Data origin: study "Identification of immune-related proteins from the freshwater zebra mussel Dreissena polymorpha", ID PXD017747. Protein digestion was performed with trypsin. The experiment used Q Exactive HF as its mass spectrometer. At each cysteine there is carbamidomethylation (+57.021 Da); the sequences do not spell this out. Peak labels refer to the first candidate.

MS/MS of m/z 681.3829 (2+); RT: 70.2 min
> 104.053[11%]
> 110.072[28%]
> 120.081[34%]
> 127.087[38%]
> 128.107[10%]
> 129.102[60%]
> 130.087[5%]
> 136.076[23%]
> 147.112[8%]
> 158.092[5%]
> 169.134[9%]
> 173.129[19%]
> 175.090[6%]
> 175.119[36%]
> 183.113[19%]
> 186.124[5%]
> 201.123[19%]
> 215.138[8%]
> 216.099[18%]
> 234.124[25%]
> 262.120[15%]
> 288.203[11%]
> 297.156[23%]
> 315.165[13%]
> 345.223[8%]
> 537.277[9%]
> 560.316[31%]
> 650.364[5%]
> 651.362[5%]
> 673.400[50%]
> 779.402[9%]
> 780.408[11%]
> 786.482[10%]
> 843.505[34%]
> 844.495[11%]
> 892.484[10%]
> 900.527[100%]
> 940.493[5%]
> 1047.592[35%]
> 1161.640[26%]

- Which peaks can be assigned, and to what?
  y1 175.12
y2 288.20
y3 345.22
y5 560.32
y6 673.40
y7 786.48
y8 843.51
y9 900.53
y10 1047.59
y11 1161.64
b2 201.12
b3 315.17
y1-NH3 158.09
b2-H2O 183.11
b3-H2O 297.16
a2 173.13
int(TN) 216.10
int(NF-CO) 234.12
int(NF) 262.12
imm(F) 120.08

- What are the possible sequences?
  VTNFGGILSQGLR, high

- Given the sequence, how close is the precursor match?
  Taking 681.3804 as the calculated m/z, the error equals +3.6 ppm.

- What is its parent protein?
  Poly [ADP-ribose] polymerase (DPMN_086853, A0A9D4KS60), residues 855 to 867.

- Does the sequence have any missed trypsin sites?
  No.